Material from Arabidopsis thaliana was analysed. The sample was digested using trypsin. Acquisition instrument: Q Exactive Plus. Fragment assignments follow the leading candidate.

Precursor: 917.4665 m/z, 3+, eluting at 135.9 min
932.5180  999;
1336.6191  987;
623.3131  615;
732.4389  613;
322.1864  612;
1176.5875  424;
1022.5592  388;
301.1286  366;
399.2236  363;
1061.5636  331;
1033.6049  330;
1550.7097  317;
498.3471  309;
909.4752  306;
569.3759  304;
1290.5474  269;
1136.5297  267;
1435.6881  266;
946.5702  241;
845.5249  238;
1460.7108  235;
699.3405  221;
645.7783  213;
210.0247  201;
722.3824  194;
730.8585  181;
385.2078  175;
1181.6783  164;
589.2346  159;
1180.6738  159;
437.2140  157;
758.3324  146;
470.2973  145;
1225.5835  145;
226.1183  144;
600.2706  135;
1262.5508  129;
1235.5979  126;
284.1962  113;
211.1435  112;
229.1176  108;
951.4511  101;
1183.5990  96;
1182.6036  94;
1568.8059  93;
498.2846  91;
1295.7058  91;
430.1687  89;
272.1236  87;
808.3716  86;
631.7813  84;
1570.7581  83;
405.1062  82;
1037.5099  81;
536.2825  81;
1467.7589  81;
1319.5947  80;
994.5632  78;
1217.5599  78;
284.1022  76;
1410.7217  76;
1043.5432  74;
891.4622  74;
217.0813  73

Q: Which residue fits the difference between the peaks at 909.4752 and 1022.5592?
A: Here the gap is 113.0840, a match for leucine or isoleucine (L/I) with its residue mass of 113.0841.

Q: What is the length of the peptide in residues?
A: Peptide length = 24 residues.

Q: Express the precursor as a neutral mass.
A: Evaluating 3 × (m/z − 1.00728) gives 2749.378 Da.

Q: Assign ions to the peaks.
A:
ion	m/z
y6	732.4389
b9	1022.5592
y9	1033.6049
y4	498.3471
b8	909.4752
y5	569.3759
y8	946.5702
y7	845.5249
b6	699.3405
y10 13C	1181.6783
y10	1180.6738
b5	600.2706
b10 13C	1183.5990
b10	1182.6036
y14	1568.8059
y11	1295.7058
y13	1467.7589
a9	994.5632
y12	1410.7217
b8-H2O	891.4622

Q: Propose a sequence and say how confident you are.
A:
* EENARVPIIC(cam)TGN(deam)DFSTLYAPLIR	almost certain

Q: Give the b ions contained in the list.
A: b5, b6, b8, b9 and b10.